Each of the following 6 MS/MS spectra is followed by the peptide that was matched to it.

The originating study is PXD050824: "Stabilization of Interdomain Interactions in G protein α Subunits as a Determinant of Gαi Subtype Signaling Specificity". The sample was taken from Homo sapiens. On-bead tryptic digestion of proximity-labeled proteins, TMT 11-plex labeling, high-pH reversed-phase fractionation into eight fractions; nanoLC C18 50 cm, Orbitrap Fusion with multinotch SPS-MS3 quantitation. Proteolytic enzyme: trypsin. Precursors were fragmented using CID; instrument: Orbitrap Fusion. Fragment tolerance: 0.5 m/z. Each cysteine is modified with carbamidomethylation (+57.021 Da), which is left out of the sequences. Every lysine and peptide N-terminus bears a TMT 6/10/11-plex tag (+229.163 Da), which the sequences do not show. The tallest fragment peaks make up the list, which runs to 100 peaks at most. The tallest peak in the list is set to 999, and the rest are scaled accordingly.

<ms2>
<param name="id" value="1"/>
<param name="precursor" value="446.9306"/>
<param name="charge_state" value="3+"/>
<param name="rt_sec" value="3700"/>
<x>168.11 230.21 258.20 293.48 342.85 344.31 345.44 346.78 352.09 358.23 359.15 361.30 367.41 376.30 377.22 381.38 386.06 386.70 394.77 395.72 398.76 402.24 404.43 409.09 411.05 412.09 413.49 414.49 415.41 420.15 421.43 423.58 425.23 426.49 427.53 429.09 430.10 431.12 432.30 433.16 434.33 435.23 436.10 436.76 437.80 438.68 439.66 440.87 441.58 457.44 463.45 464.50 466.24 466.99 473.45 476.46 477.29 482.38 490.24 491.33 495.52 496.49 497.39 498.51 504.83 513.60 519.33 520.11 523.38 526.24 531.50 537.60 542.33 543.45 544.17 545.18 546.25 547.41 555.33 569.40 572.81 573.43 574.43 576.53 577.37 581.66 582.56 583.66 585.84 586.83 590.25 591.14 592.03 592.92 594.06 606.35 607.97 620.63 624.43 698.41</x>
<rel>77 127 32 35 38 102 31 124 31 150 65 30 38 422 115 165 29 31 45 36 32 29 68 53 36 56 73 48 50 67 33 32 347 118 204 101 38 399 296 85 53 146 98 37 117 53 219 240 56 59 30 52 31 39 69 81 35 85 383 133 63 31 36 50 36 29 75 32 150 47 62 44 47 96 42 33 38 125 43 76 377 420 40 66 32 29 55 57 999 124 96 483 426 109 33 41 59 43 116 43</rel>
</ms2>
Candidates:
* REAETFK [90%]
Modified residues: only the fixed ones; Share of listed intensity explained: 7%; Organism: Homo sapiens
Fragment ions: 376.30 is y1, 482.38 is b6^2+, 523.38 is y2, 624.43 is y3

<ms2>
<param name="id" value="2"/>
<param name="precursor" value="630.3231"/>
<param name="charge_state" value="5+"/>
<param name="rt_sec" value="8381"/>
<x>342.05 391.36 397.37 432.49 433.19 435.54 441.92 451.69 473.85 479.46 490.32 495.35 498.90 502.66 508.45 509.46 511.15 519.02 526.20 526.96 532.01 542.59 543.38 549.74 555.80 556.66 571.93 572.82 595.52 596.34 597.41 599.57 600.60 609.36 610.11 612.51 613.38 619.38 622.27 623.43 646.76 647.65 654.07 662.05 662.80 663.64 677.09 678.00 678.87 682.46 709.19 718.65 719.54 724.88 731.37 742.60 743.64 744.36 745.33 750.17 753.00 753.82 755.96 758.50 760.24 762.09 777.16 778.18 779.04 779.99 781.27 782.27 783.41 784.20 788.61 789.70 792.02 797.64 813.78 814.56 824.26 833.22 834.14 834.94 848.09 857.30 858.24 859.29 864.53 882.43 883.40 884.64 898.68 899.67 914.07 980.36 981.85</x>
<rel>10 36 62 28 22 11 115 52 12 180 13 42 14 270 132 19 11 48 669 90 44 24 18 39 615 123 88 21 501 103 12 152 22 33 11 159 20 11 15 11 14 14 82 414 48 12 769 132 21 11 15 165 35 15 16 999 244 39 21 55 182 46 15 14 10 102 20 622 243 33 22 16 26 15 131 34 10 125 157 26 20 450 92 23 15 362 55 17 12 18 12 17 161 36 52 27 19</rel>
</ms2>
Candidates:
* HGEEVTPEDVLSAAMYPDVFAHFK [99%]
Modified residues: only the fixed ones; Share of listed intensity explained: 54%; Organism: Homo sapiens
Fragment ions: 441.92 is b6^2+, 571.93 is y13^3+, 595.52 is y8^2+, 612.51 is b9^2+, 662.05 is b10^2+, 677.09 is y9^2+, 718.65 is b11^2+, 742.60 is y10^2+, 753.00 is b12-H2O^2+, 762.09 is b12^2+, 778.18 is y11^2+, 781.27 is b5, 788.61 is b13-H2O^2+, 797.64 is b13^2+, 813.78 is y12^2+, 833.22 is b14^2+, 857.30 is y13^2+, 898.68 is b15^2+

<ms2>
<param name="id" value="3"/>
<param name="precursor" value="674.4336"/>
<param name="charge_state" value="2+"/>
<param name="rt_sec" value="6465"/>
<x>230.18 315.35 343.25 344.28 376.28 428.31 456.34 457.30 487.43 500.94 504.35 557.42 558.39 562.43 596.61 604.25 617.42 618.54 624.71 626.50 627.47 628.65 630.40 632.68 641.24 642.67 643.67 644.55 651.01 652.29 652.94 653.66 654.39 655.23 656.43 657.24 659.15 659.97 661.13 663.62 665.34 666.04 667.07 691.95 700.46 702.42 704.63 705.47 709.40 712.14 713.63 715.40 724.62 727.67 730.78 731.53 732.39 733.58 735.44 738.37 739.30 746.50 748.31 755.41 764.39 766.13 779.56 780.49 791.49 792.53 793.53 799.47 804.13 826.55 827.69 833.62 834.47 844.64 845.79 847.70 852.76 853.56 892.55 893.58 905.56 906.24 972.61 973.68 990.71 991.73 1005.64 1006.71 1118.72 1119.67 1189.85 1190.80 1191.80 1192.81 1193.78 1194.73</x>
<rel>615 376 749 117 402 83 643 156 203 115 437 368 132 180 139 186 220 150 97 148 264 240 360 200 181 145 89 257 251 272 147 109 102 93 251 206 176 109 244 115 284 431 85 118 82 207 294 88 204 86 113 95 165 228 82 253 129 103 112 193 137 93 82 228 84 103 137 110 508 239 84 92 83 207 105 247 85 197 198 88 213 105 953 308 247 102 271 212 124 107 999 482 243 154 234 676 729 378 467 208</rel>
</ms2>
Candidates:
* LLTSSLQK [99%]
Modified residues: only the fixed ones; Share of listed intensity explained: 37%; Organism: Homo sapiens
Fragment ions: 315.35 is a1, 343.25 is b1, 376.28 is y1, 428.31 is a2, 456.34 is b2, 457.30 is b2 isotope, 504.35 is y2, 557.42 is b3, 558.39 is b3 isotope, 617.42 is y3, 731.53 is b5, 732.39 is b5 isotope, 791.49 is y5, 792.53 is y5 isotope, 826.55 is b6-H2O, 827.69 is b6-H2O isotope, 844.64 is b6, 892.55 is y6, 893.58 is y6 isotope, 972.61 is b7, 973.68 is b7 isotope, 1005.64 is y7, 1006.71 is y7 isotope

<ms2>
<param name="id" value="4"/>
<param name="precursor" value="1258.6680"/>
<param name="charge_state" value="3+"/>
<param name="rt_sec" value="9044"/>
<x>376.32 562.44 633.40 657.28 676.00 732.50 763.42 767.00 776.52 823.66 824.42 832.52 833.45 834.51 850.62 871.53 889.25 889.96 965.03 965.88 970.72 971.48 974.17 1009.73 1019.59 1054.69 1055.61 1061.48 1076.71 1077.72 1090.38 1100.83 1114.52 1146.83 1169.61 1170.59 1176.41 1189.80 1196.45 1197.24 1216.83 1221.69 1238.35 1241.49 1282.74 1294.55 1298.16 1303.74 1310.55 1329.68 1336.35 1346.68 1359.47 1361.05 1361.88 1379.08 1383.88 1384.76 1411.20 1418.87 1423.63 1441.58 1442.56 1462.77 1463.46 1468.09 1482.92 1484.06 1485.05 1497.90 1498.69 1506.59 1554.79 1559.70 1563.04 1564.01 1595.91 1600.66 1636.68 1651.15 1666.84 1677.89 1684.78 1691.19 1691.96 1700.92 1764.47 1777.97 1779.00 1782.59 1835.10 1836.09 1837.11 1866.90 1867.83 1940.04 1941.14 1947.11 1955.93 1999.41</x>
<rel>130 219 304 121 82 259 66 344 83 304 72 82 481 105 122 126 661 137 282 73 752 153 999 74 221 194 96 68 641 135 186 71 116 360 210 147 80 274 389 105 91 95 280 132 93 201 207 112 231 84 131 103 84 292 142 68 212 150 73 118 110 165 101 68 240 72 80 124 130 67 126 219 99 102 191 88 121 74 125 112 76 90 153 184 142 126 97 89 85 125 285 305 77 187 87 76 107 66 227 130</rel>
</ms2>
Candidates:
* HPGVTEQNEELSILYPAAIVTIDGFSLFQSLR [99%]
Modified residues: only the fixed ones; Share of listed intensity explained: 35%; Organism: Homo sapiens
Fragment ions: 633.40 is y5-NH3, 676.00 is b10^2+, 732.50 is b11^2+, 763.42 is y6, 850.62 is y7 or b6, 889.25 is b14^2+, 970.72 is b15^2+, 1054.69 is y9 or b17^2+, 1090.38 is b18^2+, 1146.83 is b19^2+, 1169.61 is y10, 1170.59 is y10 isotope, 1196.45 is b20^2+, 1221.69 is b9, 1282.74 is y11, 1361.05 is b23^2+, 1383.88 is y12, 1384.76 is y12 isotope, 1482.92 is y13, 1506.59 is b26^2+, 1563.04 is b27^2+, 1595.91 is y14, 1636.68 is b28^2+, 1666.84 is y15, 1835.10 is y17, 1836.09 is y17 isotope, 1940.04 is b15, 1941.14 is b15 isotope

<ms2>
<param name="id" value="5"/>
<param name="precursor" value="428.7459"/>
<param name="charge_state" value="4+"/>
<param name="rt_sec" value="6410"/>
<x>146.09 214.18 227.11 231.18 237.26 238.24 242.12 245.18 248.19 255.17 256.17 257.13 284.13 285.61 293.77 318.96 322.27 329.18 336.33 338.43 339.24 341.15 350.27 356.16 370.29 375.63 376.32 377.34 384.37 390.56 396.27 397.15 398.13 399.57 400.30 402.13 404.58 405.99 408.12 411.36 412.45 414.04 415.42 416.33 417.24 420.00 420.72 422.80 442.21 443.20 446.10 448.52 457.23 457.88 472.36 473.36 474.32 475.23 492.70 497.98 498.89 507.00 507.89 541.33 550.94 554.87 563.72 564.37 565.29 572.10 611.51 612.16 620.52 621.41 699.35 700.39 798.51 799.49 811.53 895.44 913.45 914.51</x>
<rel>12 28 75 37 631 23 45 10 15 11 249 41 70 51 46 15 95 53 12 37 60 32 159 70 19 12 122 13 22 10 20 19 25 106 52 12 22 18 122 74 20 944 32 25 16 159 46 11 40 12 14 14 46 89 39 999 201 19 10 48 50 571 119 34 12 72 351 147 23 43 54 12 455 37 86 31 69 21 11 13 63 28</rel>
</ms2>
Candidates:
* GEGPEVDVNLPK [99%]
Modified residues: only the fixed ones; Share of listed intensity explained: 53%; Organism: Homo sapiens
Fragment ions: 237.26 is y2^2+ or b3^2+, 293.77 is y3^2+, 350.27 is b5^2+, 376.32 is y1, 377.34 is y1 isotope, 399.57 is b6^2+, 457.23 is b7^2+, 457.88 is y6^2+, 473.36 is y2, 474.32 is y2 isotope, 507.00 is b8^2+, 563.72 is b9^2+, 572.10 is y8^2+, 620.52 is y9^2+ or b10^2+, 699.35 is b5, 798.51 is b6, 913.45 is b7

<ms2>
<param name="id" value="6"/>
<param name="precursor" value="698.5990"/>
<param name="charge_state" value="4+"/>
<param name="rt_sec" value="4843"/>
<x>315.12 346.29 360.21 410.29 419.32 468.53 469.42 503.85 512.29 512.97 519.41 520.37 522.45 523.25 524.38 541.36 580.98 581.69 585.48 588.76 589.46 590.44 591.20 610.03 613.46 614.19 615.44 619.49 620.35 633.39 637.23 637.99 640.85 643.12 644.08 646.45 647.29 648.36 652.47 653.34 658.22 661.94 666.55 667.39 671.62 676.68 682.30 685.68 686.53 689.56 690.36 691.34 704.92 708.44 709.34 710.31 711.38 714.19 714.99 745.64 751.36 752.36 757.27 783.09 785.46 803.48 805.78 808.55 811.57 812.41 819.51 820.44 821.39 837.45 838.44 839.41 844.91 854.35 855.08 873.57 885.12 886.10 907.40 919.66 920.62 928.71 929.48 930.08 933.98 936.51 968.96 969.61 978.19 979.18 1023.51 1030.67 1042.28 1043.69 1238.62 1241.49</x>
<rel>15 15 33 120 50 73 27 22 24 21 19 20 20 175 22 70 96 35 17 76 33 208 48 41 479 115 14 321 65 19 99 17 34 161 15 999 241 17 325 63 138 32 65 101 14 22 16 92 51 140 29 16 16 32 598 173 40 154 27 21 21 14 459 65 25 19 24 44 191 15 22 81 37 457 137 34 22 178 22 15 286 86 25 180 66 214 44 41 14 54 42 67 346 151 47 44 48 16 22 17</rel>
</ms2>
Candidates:
* SSQTVAVHHPQYGFSVQGEYQGR [99%]
Modified residues: only the fixed ones; Share of listed intensity explained: 49%; Organism: Homo sapiens
Fragment ions: 360.21 is y3, 523.25 is y4, 524.38 is y4 isotope, 590.44 is b14^3+, 614.19 is y11^2+, 619.49 is b15^3+, 637.23 is b10^2+, 652.47 is y5, 653.34 is y5 isotope, 709.34 is y6, 710.31 is y6 isotope, 757.27 is b19^3+, 783.09 is b12^2+, 785.46 is b6-H2O, 808.55 is y14^2+, 811.57 is b13^2+ or b20^3+, 837.45 is y7, 838.44 is y7 isotope, 854.35 is b21^3+, 885.12 is b14^2+, 928.71 is b15^2+, 936.51 is y8, 978.19 is b16^2+, 1023.51 is y9, 1030.67 is y18^2+, 1042.28 is b17^2+